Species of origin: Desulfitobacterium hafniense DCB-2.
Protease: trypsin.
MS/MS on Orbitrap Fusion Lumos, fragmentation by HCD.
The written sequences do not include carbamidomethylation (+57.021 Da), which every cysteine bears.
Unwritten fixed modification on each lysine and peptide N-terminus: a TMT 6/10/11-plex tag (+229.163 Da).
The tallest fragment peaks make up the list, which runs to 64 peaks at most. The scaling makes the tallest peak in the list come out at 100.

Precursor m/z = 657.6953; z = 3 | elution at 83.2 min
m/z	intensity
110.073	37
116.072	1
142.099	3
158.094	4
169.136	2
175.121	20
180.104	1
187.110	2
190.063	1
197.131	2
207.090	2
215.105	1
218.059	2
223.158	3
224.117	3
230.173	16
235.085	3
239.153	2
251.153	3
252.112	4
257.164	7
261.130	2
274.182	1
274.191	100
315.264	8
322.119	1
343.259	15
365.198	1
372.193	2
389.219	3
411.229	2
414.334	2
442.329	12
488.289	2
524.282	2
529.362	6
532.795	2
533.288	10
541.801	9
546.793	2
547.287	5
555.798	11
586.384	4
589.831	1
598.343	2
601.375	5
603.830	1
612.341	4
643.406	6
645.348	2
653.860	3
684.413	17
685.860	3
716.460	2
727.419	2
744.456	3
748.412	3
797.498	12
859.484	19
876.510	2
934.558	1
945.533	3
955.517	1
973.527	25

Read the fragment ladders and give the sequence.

Precursor m/z 657.6953 at 3+ works out to 1970.064 Da neutral mass.

y ladder as read from the C-terminus, with water plus a proton (19.018) as the base:
y1 175.121: +156.103 = R
y2 274.191: +99.070 = V
y3 389.219: +115.028 = D
y4 488.289: +99.070 = V
y5 601.375: +113.086 = L/I
y6 748.412: +147.037 = M(+15.99)
The gap from the last y ion to the whole peptide (MH+) is 1222.66, which corresponds to unidentified residues

In the b series, reading runs from the N-terminus and begins at a proton (1.007):
b1 343.259: +342.252 = L/I with the terminal +229.16
b2 442.329: +99.070 = V
b3 529.362: +87.033 = S
b4 586.384: +57.022 = G
b5 643.406: +57.022 = G
b6 744.456: +101.050 = T
b7 859.484: +115.028 = D
b8 973.527: +114.043 = N

From b 973.527, y 748.412 and the neutral mass: 250.14 = a gap consistent with H + L/I

These steps get as far as LVSGGTDN[gap 250.14]M[Oxidation]LVDVR, leaving the gaps open. I and L are not distinguished.

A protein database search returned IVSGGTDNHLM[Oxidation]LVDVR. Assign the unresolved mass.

HL accounts for the 250.14 gap (calc. 250.143).
The peptide's calculated mass is 1970.046 Da.

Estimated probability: 99%
Peaks accounted for:
274.19 → y2
110.07 → imm(H)
973.53 → b8
175.12 → y1
859.48 → b7
684.41 → y6-CH4SO
230.17 → cleaved tag
343.26 → b1
442.33 → b2
797.50 → y7-CH4SO
555.80 → b9++
315.26 → a1
257.16 → y2-NH3
529.36 → b3
643.41 → b5
601.38 → y5
547.29 → b9-NH3++
158.09 → y1-NH3
586.38 → b4
252.11 → internal NH
612.34 → b10++
744.46 → b6
223.16 → internal HL-CO
945.53 → a8
251.15 → internal HL
389.22 → y3
224.12 → internal NH-CO
748.41 → y6
685.86 → b11++
187.11 → internal VS
488.29 → y4
372.19 → y3-NH3
414.33 → a2
546.79 → b9-H2O++
261.13 → internal LM[Oxidation]
716.46 → a6
603.83 → b10-NH3++
365.20 → internal NHL
215.11 → internal VD
934.56 → y8-CH4SO
955.52 → b8-H2O